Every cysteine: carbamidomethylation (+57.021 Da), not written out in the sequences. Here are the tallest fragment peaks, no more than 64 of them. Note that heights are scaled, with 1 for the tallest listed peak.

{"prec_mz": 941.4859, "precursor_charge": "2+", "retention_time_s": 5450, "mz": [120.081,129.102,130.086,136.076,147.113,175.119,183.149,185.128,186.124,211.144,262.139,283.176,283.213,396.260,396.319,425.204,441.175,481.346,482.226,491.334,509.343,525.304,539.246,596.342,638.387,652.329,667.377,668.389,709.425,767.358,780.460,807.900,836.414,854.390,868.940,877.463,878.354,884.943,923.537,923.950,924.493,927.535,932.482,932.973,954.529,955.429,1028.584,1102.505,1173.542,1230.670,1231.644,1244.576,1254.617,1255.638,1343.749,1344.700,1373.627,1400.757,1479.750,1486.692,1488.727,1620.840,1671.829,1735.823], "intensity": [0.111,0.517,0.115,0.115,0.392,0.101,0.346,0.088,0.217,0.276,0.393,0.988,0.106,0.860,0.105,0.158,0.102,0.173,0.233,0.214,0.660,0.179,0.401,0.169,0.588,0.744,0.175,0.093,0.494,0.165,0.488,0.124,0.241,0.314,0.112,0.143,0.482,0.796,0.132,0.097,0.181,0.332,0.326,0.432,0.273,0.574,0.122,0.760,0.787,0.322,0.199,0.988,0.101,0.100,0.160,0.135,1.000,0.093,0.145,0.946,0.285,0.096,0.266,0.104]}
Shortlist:
1. LPGKLEAAFTSDLGGYDK (very high)
Modifications: none | Chemical formula: C85H132N20O28 | Precursor mass error: +2.8 ppm | Cleavages seen: 17 of 17 | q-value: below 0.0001 | Neutral mass: 1880.957 Da
Peak annotations:
* 120.081 = imm(F)
* 129.102 = y1-H2O
* 130.086 = y1-NH3
* 136.076 = imm(Y)
* 147.113 = y1
* 183.149 = a2
* 186.124 = internal-GK
* 211.144 = b2
* 262.139 = y2
* 283.176 = internal-PGK
* 396.260 = b4
* 425.204 = y3
* 481.346 = a5
* 482.226 = y4
* 491.334 = b5-H2O
* 509.343 = b5
* 525.304 = internal-PGKLE
* 539.246 = y5
* 596.342 = internal-PGKLEA
* 638.387 = b6
* 652.329 = y6
* 709.425 = b7
* 767.358 = y7
* 780.460 = b8
* 807.900 = y15^2+
* 836.414 = y16^2+
* 854.390 = y8
* 884.943 = y17^2+
* 927.535 = b9
* 932.482 = precursor-H2O^2+
* 932.973 = precursor-NH3^2+
* 955.429 = y9
* 1028.584 = b10
* 1102.505 = y10
* 1173.542 = y11
* 1244.576 = y12
* 1373.627 = y13
* 1400.757 = b14
* 1486.692 = y14
* 1620.840 = b16
* 1671.829 = y16

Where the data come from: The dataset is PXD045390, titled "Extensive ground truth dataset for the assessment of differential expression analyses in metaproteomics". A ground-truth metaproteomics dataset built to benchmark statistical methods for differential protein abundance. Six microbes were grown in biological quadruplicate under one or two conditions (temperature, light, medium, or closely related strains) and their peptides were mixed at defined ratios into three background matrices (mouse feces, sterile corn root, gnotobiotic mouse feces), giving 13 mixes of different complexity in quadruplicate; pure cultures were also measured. The proteins underwent trypsin digestion. Which instrument and fragmentation? Orbitrap Exploris 480 and HCD.